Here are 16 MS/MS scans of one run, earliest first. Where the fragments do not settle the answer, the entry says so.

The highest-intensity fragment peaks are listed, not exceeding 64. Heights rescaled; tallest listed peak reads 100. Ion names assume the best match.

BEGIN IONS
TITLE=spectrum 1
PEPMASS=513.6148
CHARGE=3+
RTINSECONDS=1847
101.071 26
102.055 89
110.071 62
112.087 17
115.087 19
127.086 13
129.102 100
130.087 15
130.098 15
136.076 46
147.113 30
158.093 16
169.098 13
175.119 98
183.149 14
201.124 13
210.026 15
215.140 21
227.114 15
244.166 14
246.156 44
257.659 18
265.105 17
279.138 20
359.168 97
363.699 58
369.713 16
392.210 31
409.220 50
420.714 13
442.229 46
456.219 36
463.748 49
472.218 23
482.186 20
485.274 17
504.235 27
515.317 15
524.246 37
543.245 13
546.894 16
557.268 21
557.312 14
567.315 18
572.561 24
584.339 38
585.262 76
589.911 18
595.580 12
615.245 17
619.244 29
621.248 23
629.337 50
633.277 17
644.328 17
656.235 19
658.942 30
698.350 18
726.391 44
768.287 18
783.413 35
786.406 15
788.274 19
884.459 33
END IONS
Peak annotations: 129.102 = y1-H2O+; 102.055 = imm. E; 363.699 = y6++; 629.337 = y5+; 726.391 = y6+; 584.339 = b5+; 783.413 = y7+; 884.459 = y8+; 392.210 = y7++; 147.113 = y1+; 567.315 = b5-NH3+; 257.659 = y4++; 112.087 = imm. R-NH3; 485.274 = b4+; 369.713 = b7-H2O++; 130.087 = y1-NH3+; 244.166 = y2+
Potential peptides:
1) KIENVATGPN[Deamidated]NRPK | 0.65
2) KIENVATGPNN[Deamidated]RPK | 0.35
Too few site-determining ions to place the modification firmly.

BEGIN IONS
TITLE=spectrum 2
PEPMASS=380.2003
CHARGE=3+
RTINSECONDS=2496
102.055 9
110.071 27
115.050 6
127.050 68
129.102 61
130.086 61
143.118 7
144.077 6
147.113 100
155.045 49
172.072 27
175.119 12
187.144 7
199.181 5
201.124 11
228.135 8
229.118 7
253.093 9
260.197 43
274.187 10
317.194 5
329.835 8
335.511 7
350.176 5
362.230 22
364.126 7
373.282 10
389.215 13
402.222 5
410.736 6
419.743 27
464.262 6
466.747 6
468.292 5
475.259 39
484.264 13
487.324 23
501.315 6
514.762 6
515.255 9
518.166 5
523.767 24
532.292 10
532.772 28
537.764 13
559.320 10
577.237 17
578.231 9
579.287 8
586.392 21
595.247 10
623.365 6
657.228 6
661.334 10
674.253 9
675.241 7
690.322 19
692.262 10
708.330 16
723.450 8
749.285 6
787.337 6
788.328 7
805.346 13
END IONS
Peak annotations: 147.113 = y1+; 130.086 = y1-NH3+; 129.102 = y1-H2O+; 155.045 = b2-NH3+; 260.197 = y2+; 475.259 = y8-H2O++; 532.772 = y9-NH3++; 110.071 = imm. H; 419.743 = y7++; 172.072 = b2+; 487.324 = y4+; 362.230 = y6++; 586.392 = y5+; 484.264 = y8++; 373.282 = y3+; 102.055 = imm. E; 253.093 = internal-DH; 723.450 = y6+; 228.135 = internal-NL; 187.144 = y3++; 464.262 = internal-HVNL; 144.077 = a2+; 410.736 = y7-H2O++; 749.285 = b7-NH3+
Potential peptides:
1) GNEDHVNLIK | 0.75
2) other | 0.25

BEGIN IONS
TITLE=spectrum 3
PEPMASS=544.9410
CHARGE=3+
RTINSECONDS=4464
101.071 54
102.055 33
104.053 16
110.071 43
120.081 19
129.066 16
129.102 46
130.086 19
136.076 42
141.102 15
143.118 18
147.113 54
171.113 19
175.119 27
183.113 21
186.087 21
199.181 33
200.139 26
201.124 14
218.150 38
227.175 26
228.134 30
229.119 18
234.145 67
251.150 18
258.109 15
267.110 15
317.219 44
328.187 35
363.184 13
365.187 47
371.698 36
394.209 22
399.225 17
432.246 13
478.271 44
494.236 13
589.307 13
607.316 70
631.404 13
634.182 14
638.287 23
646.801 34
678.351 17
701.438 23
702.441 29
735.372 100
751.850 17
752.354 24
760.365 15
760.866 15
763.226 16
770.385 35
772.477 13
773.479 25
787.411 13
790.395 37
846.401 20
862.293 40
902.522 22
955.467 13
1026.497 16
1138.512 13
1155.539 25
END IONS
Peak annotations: no ion series assigned
Potential peptides: unassigned

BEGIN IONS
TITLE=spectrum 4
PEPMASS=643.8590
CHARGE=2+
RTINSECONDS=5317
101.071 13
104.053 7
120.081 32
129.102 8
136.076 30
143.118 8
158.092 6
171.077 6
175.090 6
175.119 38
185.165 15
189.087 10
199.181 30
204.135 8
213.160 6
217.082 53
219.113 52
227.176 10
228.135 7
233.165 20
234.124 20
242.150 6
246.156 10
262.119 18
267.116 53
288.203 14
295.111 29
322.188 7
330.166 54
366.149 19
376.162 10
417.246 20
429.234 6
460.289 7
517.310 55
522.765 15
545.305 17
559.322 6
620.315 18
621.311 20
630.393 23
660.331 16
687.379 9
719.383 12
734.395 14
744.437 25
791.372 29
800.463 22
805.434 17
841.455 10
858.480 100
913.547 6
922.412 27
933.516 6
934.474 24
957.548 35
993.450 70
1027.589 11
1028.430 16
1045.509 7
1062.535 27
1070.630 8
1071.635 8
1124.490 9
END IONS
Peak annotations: no ion series assigned
Potential peptides: unassigned

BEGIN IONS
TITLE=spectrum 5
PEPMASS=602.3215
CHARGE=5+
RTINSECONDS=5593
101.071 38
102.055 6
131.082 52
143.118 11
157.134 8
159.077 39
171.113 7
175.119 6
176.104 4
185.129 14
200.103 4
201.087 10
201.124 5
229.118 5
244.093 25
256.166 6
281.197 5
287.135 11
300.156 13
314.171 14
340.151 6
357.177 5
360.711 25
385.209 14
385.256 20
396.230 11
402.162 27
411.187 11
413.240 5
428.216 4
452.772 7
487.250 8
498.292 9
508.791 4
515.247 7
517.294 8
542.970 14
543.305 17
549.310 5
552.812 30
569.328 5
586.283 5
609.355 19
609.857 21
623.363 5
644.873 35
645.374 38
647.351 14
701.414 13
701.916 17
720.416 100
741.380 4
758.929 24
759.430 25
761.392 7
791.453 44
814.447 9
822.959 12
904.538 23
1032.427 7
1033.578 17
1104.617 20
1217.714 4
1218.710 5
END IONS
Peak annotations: 720.416 = y6+; 131.082 = internal-SA-CO; 791.453 = y7+; 159.077 = internal-SA; 645.374 = y12++ M+1; 101.071 = imm. Q; 644.873 = y12++; 552.812 = y10++; 402.162 = internal-SAQD; 759.430 = y14++ M+1; 244.093 = internal-QD; 360.711 = y6++; 758.929 = y14++; 904.538 = y8+; 609.857 = y11++ M+1; 1104.617 = y10+; 385.256 = y3+; 609.355 = y11++; 1033.578 = y9+; 701.916 = y13++ M+1; 185.129 = internal-LA; 314.171 = internal-LAE; 385.209 = internal-ALAE; 300.156 = internal-DIA; 701.414 = y13++; 822.959 = y15++; 396.230 = y7++; 287.135 = internal-SAQ; 201.087 = b2+; 814.447 = y15-NH3++; 157.134 = internal-LA-CO; 517.294 = y9++; 452.772 = y8++; 102.055 = a1+; 256.166 = internal-ALA; 175.119 = y1+; 413.240 = internal-DIAL; 357.177 = internal-QDI; 229.118 = internal-DI; 623.363 = y5+; 201.124 = internal-DI-CO; 428.216 = internal-AQDI; 200.103 = internal-AQ
Potential peptides:
1) EAAEN[Deamidated]TLLAYKSAQDIALAELAPTHPIR | 0.80
2) EAAENTLLAYKSAQDIALAELAPTHPIR with an M+1 precursor | 0.10
The extra dalton could be deamidation or an isotope peak.

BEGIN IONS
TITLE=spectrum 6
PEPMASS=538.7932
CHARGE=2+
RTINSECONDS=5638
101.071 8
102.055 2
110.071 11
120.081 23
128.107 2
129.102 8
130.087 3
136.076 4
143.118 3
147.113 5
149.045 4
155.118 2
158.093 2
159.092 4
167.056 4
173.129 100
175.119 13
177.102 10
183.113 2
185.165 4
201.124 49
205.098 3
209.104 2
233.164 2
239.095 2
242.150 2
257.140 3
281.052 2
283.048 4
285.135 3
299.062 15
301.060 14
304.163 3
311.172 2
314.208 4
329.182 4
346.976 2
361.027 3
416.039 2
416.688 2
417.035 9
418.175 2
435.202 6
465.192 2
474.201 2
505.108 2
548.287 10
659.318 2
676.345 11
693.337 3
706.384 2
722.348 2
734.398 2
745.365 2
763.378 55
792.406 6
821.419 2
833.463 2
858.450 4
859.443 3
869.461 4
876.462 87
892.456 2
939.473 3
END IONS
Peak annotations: no ion series assigned
Potential peptides: no confident match

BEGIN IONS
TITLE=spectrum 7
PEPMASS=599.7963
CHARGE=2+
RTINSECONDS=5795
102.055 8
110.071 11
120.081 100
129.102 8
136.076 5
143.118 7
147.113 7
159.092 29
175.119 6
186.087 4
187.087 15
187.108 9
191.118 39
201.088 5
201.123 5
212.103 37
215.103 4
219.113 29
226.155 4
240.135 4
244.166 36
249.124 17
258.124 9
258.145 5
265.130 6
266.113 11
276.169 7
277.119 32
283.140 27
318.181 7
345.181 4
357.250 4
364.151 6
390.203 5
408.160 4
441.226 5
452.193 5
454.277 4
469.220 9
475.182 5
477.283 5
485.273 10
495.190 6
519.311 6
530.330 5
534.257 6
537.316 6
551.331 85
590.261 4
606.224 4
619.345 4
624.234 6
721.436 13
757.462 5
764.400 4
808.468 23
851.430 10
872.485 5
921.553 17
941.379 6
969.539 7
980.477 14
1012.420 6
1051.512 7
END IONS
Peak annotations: 120.081 = imm. F; 191.118 = a2+; 244.166 = y2+; 219.113 = b2+; 980.477 = y8+; 851.430 = y7+; 102.055 = imm. E; 129.102 = y1-H2O+; 1051.512 = y9+; 147.113 = y1+; 364.151 = internal-ESF; 764.400 = y6+; 226.155 = y2-H2O+
Potential peptides:
1) FAESFE[Methyl]MVPK | 0.65
2) other | 0.35

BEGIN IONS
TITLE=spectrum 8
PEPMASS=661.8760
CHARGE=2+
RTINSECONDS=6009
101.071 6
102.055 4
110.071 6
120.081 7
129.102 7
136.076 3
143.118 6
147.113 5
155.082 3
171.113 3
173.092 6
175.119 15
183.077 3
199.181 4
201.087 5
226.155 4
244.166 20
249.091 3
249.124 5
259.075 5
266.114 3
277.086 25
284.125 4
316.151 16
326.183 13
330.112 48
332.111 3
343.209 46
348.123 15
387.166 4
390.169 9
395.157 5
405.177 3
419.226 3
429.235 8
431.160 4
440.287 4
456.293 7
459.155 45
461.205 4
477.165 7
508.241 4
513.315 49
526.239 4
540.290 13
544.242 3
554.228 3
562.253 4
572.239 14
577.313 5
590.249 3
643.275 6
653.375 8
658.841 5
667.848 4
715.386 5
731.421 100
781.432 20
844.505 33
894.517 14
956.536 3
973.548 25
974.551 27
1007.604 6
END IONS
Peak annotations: no ion series assigned
Potential peptides: no reliable match

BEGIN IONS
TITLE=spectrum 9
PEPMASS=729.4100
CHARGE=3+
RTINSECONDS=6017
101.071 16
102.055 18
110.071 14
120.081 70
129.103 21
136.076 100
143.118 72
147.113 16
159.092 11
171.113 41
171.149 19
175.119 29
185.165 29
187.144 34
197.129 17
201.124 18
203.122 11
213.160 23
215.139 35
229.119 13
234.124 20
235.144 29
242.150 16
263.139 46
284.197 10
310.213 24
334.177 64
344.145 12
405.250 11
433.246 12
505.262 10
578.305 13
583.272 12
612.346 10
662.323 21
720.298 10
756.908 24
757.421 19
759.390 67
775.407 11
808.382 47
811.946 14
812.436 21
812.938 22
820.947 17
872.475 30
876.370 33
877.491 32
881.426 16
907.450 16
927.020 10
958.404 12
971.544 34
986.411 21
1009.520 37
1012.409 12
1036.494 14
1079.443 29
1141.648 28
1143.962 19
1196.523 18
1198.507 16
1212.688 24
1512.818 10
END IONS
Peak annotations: 136.076 = imm. Y; 143.118 = a2+; 759.390 = y6+; 334.177 = b3+; 263.139 = internal-YV; 171.113 = b2+; 971.544 = y8+; 877.491 = y17++; 872.475 = y7+; 185.165 = internal-VL-CO; 235.144 = internal-YV-CO; 1141.648 = y10+; 310.213 = internal-VLP; 1212.688 = y11+; 213.160 = internal-VL; 812.938 = y16-NH3++ M+1; 129.103 = y1-H2O+; 812.436 = y16-NH3++; 102.055 = imm. E; 820.947 = y16++; 101.071 = imm. Q; 147.113 = y1+; 242.150 = internal-LQ; 811.946 = y16-H2O++; 433.246 = b4+; 405.250 = a4+; 1512.818 = y15+; 927.020 = y18++
Potential peptides:
1) VAYVLQGSGVAGIVLPEKD[Methyl]EK | 0.45
2) VAYVLQGSGVAGIVLPEKDE[Methyl]K | 0.20
3) VAYVLQGSGVAGIVLPE[Methyl]KDEK | 0.20
4) VAYVLQGSGVAGIVLPEK[Methyl]DEK | 0.05
Too few site-determining ions to place the modification firmly.

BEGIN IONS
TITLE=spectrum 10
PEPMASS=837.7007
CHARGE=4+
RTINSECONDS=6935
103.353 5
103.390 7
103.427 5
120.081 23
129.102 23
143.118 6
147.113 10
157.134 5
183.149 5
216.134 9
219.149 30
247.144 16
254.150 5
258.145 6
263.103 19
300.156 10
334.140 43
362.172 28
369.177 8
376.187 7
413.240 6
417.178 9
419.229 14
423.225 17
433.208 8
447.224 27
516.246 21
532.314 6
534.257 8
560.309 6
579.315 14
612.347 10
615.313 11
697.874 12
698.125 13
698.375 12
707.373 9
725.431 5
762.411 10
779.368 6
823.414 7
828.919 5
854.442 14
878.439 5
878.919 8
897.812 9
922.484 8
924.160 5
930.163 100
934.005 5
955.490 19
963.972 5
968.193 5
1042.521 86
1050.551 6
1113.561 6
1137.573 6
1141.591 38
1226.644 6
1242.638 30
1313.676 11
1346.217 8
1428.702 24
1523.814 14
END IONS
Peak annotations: no ion series assigned
Potential peptides: no confident match

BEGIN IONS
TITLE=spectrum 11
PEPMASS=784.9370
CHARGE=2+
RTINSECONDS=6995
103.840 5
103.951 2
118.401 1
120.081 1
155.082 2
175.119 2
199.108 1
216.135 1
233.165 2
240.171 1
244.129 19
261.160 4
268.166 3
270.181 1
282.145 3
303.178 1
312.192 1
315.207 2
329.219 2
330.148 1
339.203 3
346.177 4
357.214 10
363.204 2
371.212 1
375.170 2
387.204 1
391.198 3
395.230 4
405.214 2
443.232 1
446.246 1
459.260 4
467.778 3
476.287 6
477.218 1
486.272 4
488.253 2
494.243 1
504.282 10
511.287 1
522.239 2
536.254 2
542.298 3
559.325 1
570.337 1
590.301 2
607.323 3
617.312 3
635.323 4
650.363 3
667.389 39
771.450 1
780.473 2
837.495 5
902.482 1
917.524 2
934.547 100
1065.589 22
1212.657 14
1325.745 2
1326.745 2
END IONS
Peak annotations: no ion series assigned
Potential peptides: no reliable match

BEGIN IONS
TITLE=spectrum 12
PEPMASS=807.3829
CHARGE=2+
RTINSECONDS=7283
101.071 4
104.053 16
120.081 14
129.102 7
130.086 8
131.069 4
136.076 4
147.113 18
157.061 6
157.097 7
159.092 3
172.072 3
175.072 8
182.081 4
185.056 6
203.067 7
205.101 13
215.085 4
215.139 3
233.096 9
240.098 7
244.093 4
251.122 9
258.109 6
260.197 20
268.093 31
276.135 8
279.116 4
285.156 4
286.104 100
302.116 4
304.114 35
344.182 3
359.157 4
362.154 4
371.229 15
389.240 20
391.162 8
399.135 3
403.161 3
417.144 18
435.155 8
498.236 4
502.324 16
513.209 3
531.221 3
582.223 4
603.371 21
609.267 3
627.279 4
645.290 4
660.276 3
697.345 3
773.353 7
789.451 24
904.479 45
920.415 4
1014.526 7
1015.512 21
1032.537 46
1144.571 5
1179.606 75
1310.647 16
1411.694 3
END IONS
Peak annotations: no ion series assigned
Potential peptides: unassigned

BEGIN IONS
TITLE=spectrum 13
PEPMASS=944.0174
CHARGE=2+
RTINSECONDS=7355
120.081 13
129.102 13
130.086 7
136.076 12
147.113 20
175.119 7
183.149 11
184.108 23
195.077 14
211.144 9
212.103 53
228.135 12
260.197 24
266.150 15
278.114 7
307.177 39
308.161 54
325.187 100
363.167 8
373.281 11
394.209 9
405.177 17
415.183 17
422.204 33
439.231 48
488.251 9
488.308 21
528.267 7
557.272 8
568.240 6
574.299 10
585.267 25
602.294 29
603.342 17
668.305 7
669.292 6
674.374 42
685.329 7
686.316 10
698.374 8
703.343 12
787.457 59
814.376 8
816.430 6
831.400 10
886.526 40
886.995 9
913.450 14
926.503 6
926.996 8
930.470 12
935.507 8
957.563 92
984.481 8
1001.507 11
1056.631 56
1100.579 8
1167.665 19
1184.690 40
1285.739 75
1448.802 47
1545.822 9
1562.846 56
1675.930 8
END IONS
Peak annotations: no ion series assigned
Potential peptides: no reliable match

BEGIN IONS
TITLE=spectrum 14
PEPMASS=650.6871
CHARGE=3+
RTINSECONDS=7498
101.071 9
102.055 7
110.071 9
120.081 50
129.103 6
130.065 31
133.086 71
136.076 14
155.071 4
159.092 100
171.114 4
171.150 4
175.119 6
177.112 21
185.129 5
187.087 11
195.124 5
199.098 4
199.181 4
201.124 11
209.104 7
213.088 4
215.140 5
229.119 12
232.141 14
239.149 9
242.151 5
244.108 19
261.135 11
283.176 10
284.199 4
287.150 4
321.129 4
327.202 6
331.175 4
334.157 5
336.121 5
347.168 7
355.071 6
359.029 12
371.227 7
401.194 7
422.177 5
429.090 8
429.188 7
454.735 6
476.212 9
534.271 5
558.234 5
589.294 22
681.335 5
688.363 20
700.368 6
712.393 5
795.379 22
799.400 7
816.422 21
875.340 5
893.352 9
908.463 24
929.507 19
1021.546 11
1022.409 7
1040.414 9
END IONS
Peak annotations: no ion series assigned
Potential peptides: no confident match

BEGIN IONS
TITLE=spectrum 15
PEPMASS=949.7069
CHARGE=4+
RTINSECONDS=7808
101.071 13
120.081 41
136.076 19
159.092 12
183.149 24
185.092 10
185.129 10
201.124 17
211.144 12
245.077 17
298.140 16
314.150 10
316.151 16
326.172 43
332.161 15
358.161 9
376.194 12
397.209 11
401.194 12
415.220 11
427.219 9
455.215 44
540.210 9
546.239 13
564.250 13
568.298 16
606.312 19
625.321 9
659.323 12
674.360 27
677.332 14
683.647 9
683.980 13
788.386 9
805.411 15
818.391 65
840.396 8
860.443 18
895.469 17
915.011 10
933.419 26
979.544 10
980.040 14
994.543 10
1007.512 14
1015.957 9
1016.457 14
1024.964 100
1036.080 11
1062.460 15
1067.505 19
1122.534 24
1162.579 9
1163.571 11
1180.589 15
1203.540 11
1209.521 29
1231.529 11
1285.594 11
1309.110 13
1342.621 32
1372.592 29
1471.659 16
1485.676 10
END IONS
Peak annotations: 818.391 = y7+; 455.215 = internal-DEIP; 326.172 = internal-DLP; 120.081 = imm. F; 1209.521 = y10+; 1372.592 = y11+; 933.419 = y8+; 136.076 = imm. Y; 606.312 = y5+; 298.140 = b3-H2O+; 316.151 = b3+; 1062.460 = y9+; 101.071 = imm. Q; 415.220 = b4+; 397.209 = b4-H2O+; 1485.676 = y12+; 358.161 = internal-DEI; 427.219 = internal-EIPS
Potential peptides:
1) VDTVLKYFDLPN[Deamidated]DEIPSLM[Oxidation]TLYFEDPDHQGHK with an M+2 precursor | 0.70
2) VDTVLKYFDLPNDEIPSLM[Oxidation]TLYFEDPDHQGHK with an M+3 precursor | 0.15
The extra dalton could be deamidation or an isotope peak.

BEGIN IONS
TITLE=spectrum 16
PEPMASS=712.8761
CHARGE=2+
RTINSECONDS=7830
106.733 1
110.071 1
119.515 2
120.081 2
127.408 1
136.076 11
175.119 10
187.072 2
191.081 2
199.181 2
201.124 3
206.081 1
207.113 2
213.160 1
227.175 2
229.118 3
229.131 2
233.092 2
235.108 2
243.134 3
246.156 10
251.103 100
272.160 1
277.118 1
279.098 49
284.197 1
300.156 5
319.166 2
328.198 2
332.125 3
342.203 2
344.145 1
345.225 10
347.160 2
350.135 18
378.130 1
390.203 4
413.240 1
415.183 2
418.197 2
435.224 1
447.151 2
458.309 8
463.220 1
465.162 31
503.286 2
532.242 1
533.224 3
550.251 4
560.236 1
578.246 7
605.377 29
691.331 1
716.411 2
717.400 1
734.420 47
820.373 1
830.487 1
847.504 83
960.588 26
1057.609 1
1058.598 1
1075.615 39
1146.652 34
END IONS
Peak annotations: 251.103 = a2+; 847.504 = y7+; 279.098 = b2+; 734.420 = y6+; 1075.615 = y9+; 1146.652 = y10+; 465.162 = b4+; 605.377 = y5+; 960.588 = y8+; 350.135 = b3+; 136.076 = imm. Y; 345.225 = y3+; 246.156 = y2+; 458.309 = y4+; 578.246 = b5+; 300.156 = internal-ADI; 550.251 = a5+; 390.203 = internal-LEF; 201.124 = internal-DI-CO; 243.134 = internal-LE; 229.118 = internal-DI; 332.125 = b3-H2O+; 447.151 = b4-H2O+; 187.072 = internal-AD; 503.286 = internal-ILEF; 716.411 = y6-H2O+; 199.181 = internal-IL-CO; 227.175 = internal-IL; 342.203 = internal-DIL; 235.108 = internal-YA; 120.081 = imm. F; 328.198 = y3-NH3+; 207.113 = internal-YA-CO; 229.131 = y2-NH3+; 413.240 = internal-ADIL; 463.220 = internal-YADI; 691.331 = b6+; 1057.609 = y9-H2O+; 277.118 = internal-EF; 820.373 = b7+; 717.400 = y6-NH3+; 213.160 = internal-LV; 560.236 = b5-H2O+; 1058.598 = y9-NH3+
Potential peptides:
1) DYADILEFLVGR[Methyl] | 0.45
2) other | 0.55

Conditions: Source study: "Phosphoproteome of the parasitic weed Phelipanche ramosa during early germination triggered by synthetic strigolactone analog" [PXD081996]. Phenol protein extraction with phosphatase inhibitors, SP3 trypsin digestion, TiO2 phosphopeptide enrichment; nanoLC (PepMap Neo C18, 120 min gradient) on Orbitrap Exploris 240, data-dependent HCD, label-free. The sample: organism: Phelipanche ramosa; material: seeds. Peptides were generated by digestion with trypsin. Recorded with HCD fragmentation (instrument: Orbitrap Exploris 240).